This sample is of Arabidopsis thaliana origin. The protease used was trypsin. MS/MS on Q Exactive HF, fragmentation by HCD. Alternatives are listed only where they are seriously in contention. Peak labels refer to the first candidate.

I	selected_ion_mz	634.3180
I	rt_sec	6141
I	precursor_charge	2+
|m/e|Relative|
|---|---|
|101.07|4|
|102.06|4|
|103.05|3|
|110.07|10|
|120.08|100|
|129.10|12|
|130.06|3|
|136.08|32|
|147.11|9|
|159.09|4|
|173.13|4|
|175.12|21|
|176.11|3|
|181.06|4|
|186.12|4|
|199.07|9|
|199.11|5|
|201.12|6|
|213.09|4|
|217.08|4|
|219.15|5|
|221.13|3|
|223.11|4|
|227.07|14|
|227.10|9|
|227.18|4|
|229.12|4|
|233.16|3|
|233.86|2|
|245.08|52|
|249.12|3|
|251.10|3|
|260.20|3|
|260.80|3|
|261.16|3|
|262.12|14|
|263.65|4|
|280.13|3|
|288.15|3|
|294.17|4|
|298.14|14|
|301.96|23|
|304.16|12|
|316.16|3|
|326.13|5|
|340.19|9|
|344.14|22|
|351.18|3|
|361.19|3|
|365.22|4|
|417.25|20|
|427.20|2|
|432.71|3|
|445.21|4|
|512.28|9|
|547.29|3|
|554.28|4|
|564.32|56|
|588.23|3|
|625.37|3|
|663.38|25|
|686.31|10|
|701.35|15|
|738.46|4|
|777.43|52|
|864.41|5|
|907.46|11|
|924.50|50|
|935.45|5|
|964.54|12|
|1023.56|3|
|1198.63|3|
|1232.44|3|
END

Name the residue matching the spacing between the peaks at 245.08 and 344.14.
Observed difference: 99.06. Matching residue: valine (V). Residue mass: 99.07.

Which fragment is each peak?
ion	m/z
y1 +R	175.12
y2 +E	304.16
y3 +L	417.25
y4 +F	564.32
y5 +V	663.38
y6 +N	777.43
y7 +F	924.50
y8 +V	1023.56
y8++	512.28
b2 +ED	245.08
b3 +V	344.14
y4-NH3	547.29
y7-NH3	907.46
b2-H2O	227.07
b3-H2O	326.13
b5-NH3	588.23
b6-H2O	686.31
a1	102.06
a2	217.08
internal FL-CO	233.16
internal FL	261.16
internal FN	262.12
internal VFN	361.19
Imm-F	120.08

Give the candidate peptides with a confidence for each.
EDVFNVFLER
Confidence: secure
Alternative assignments: n/a

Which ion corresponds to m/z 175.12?
m/z 175.12: y1, the last residue (R), charge 1+.

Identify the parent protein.
L-tryptophan--pyruvate aminotransferase 1 (TAA1, Q9S7N2), residues 370 to 379; number of other genes with the same peptide: 2.